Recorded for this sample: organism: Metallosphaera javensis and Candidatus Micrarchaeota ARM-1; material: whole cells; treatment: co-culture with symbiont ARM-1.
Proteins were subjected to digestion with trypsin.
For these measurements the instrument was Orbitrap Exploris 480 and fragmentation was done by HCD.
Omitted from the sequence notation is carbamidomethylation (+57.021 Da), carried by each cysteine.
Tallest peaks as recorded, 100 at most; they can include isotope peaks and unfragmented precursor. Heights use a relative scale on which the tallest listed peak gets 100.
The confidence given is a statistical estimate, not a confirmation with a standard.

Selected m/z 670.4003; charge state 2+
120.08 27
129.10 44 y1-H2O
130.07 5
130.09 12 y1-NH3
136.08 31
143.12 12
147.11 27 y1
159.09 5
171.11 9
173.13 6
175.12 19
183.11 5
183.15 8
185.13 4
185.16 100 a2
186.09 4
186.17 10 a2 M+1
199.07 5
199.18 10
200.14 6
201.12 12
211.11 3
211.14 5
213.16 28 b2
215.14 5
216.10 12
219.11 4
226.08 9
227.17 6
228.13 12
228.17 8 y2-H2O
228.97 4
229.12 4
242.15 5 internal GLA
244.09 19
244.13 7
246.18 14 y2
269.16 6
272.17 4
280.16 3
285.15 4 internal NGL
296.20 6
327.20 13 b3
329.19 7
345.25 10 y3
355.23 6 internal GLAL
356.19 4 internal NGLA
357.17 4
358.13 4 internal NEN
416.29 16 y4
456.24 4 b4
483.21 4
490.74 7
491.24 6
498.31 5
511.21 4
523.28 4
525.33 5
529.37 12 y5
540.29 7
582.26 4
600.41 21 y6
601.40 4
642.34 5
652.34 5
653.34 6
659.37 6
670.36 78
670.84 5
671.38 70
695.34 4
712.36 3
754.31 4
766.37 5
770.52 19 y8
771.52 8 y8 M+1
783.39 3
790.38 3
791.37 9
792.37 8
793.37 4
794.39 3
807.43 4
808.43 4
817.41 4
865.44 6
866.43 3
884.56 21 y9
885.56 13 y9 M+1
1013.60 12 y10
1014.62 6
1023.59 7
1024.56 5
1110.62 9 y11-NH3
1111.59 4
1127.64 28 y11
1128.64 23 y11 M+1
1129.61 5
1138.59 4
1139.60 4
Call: VINENGLALAVVK
Conf.: secure, 99%
Other contenders: none found
Mods: none; Monoisotopic mass: 1338.7871 Da; Precursor error: -0.8 ppm; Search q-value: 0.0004